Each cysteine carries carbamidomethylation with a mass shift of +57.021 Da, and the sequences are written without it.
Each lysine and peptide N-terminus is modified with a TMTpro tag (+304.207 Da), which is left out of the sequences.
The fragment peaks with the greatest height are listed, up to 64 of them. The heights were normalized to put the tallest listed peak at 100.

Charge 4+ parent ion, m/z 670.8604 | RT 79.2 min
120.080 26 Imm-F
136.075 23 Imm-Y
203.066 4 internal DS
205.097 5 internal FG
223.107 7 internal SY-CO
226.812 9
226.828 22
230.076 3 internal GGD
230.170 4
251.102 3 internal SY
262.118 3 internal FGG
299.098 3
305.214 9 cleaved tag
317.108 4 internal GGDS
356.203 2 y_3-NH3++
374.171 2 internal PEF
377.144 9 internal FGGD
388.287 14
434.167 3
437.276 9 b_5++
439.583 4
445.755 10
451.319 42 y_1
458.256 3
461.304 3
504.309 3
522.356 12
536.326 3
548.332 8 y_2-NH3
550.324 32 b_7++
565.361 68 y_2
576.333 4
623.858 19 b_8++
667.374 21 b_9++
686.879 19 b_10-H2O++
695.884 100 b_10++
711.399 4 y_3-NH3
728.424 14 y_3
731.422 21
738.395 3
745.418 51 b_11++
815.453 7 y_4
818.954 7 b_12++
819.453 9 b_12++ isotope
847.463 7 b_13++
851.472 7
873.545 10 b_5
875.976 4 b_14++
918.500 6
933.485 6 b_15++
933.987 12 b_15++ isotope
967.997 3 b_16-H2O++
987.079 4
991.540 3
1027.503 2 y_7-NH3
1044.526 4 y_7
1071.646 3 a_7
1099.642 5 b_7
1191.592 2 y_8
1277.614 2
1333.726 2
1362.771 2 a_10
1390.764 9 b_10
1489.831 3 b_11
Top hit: RVELAPEFSGVFGGDSYNK [0.99]
Modified residues: only the fixed ones | Chemical formula: C109[13C]14H188N26[15N]4O36 | Matched intensity: 80% | Bonds covered: 13 of 18 | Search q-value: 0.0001 | Source protein: Outer membrane protein beta-barrel domain-containing protein (Bd2370, Q6MKL8) | Residues: 59-77 | Taxon: Bdellovibrio bacteriovorus | Residues the ladder does not order: R1-A5, P6-E7

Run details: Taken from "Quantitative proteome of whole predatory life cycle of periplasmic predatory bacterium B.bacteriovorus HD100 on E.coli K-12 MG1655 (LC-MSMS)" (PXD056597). The sample derives from Bdellovibrio bacteriovorus HD100. Sample conditions: strain: HD100 and K-12 MG1655; material: cell pellet; genotype: wild type; medium: Ca/HEPES buffer. The proteins underwent trypsin digestion. The mass spectrometer used for acquisition was Orbitrap Fusion Lumos.